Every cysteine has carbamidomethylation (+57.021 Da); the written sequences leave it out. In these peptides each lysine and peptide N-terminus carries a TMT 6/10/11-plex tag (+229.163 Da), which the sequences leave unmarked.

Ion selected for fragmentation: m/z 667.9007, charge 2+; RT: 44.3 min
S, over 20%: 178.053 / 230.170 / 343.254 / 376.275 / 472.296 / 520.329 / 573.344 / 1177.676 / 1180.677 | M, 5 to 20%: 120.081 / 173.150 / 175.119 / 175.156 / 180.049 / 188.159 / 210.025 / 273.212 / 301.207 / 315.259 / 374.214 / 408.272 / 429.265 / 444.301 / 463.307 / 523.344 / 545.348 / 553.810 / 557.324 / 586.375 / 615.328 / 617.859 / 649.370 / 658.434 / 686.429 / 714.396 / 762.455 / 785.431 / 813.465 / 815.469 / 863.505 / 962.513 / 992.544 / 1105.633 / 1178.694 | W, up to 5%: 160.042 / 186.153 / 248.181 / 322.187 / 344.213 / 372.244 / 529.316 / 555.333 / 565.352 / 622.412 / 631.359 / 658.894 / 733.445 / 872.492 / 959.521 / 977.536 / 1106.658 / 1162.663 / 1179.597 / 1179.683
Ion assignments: 230.170: tag ion, 315.259: a1, 343.254: b1, 376.275: y1, 444.301: a2, 463.307: y2, 472.296: b2, 520.329: y3, 545.348: a3, 555.333: b3-H2O, 573.344: b3, 631.359: y4-H2O, 649.370: y4, 658.434: a4, 658.894: precursor-H2O^2, 686.429: b4, 762.455: y5, 815.469: b5, 863.505: y6, 872.492: b6, 959.521: b7, 992.544: y7
Rank 1: LETIEGSK
Conf.: 99%
PTMs: only the fixed ones | Formula: C53[13C]8H105N11[15N]2O19 | Calculated monoisotopic mass: 1333.7859 Da | Precursor mass error: +0.7 ppm | Matched intensity: 49% | Cleavages seen: 7 of 7 | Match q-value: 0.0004 | Order taken from the database: none
Likely also present: AQGEVVFK [z=2] - 429.265: b2, 523.344: y2, 615.328: b4, 622.412: y3, 714.396: b5, 813.465: b6

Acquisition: The proteins were cleaved with trypsin.